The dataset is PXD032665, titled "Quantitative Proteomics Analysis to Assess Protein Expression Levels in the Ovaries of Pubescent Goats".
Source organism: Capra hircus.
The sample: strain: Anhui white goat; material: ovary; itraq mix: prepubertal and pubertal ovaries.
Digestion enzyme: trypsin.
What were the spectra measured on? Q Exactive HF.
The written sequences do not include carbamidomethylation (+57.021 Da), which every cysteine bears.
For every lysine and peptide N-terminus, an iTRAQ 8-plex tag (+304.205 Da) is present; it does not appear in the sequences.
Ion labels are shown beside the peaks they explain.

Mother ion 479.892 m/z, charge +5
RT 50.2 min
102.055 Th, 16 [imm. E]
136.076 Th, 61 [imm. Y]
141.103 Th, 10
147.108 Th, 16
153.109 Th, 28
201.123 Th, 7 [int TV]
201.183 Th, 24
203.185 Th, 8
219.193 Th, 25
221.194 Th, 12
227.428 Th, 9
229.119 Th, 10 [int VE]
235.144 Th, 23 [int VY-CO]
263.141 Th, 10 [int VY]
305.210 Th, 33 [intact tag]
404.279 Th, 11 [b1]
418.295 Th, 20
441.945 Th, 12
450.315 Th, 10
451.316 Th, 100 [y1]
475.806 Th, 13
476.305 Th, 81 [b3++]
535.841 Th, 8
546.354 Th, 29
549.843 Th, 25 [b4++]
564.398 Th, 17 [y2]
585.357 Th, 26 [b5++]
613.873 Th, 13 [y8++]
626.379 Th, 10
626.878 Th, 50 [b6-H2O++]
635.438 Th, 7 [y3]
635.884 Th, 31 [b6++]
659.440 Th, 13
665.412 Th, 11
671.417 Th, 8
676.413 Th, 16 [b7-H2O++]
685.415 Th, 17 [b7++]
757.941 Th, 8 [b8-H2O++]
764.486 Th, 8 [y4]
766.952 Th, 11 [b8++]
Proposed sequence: VKDFATVYVEAIK (confident, 99%)
Mods: only the fixed ones; Theoretical neutral mass: 2394.4291 Da; Matched intensity: 69%; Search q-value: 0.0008; Precursor neutral mass: 2394.424 Da